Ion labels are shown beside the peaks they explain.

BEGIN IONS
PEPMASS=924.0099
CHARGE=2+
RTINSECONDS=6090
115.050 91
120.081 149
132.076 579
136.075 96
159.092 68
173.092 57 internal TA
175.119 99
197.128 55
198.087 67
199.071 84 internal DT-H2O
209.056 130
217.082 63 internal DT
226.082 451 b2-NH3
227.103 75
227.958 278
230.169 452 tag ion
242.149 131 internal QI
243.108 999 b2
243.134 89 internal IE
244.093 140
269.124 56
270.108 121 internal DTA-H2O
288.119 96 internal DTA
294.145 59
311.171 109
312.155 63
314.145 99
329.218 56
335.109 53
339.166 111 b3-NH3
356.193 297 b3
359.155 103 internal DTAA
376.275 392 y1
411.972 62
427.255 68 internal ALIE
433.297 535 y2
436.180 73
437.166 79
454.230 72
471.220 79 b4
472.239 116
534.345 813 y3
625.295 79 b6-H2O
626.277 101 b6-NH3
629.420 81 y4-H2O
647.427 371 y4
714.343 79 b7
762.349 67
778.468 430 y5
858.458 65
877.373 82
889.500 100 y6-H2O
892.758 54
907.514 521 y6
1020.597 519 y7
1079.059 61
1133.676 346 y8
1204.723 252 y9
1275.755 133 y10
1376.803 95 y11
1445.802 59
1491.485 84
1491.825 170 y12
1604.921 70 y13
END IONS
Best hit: NQIDTAALIEMLTGK[TMT6plex] (prob. 0.99)
Mods: a TMT 6/10/11-plex tag on K15
Precursor mass error: -1.1 ppm
Backbone bonds with an ion: 13 of 14
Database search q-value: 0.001
Neutral mass: 1846.005 Da
Residues the ladder does not order: N1-Q2

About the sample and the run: Organism of origin: Drosophila melanogaster. The sample: material: embryos; time: 18-24 h after egg laying; extract: anti-HA immunoprecipitation; mixed conditions: BRWD3-HA IP and Oregon-R control IP, 3 replicates each. The proteins had been digested by trypsin. The peptide ions were fragmented by HCD; the mass spectrometer was Orbitrap Fusion.